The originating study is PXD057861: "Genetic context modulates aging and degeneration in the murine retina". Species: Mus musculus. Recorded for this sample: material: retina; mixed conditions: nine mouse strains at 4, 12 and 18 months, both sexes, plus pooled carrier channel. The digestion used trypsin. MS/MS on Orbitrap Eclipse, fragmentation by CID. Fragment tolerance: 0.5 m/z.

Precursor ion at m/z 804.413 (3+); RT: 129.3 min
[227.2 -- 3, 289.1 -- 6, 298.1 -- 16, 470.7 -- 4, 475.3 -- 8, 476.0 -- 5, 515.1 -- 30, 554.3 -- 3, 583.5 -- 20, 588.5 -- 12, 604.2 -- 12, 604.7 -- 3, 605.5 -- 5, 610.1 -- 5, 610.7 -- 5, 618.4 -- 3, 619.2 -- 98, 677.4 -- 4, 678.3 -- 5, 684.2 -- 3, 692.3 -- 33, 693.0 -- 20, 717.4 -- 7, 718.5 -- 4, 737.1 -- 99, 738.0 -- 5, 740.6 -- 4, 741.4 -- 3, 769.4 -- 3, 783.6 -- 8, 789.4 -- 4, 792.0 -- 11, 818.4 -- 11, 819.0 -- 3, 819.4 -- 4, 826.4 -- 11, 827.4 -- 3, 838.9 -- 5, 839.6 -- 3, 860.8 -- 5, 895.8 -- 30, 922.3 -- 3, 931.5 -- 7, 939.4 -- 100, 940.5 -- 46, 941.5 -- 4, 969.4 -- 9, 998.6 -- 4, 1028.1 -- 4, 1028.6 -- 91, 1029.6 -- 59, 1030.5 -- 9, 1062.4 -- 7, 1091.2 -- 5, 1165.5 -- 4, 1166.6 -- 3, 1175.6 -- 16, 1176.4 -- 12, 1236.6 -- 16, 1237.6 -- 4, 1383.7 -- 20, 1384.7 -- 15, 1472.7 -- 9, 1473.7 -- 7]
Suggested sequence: (tmtpro)-EYDNLPEAFPITLEWGGR [secure]
Mods: a TMTpro tag on the N-terminus
Intensity explained: 69%
Cleavages seen: 11 of 17
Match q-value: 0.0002
Organism: Mus musculus
Labelled peaks:
289.1 → y3
475.3 → y4
515.1 → y9^2+
583.5 → b7^2+
588.5 → y10^2+
604.2 → y5
692.3 → b9^2+
717.4 → y6
737.1 → y13^2+
818.4 → y7
826.4 → b4
827.4 → b4 13C
838.9 → b12-H2O^2+
931.5 → y8
939.4 → b5
940.5 → b5 13C
969.4 → b14^2+
1028.6 → y9
1029.6 → y9 13C
1165.5 → b7
1166.6 → b7 13C
1175.6 → y10
1176.4 → y10 13C
1236.6 → b8
1237.6 → b8 13C
1383.7 → b9
1384.7 → b9 13C
1472.7 → y13
1473.7 → y13 13C